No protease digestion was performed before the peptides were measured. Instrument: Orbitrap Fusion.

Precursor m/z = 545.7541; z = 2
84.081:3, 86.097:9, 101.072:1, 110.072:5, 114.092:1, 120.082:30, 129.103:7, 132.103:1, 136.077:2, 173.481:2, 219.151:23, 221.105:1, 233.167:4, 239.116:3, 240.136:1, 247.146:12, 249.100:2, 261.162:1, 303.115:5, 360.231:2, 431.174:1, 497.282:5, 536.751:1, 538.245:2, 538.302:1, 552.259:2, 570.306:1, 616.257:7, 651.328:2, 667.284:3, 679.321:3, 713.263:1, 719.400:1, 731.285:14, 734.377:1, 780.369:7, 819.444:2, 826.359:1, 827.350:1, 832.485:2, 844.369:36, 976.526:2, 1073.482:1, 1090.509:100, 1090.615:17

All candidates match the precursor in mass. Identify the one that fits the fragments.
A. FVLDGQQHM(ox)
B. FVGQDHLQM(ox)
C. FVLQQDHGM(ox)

Result: A, FVLDGQQHM(ox).

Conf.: 99%
Assigned peaks: imm. L/I at 86.097, imm. Q at 101.072, imm. H at 110.072, imm. F at 120.082, a2 at 219.151, y2-CH4SO at 239.116, b2 at 247.146, y2 at 303.115, b3 at 360.231, y3 at 431.174, p-H2O^2 at 536.751, y5-CH4SO at 552.259, y5 at 616.257, y6-CH4SO at 667.284, y6 at 731.285, y7-CH4SO at 780.369, y7-H2O at 826.359, y7-NH3 at 827.350, y7 at 844.369, p at 1090.509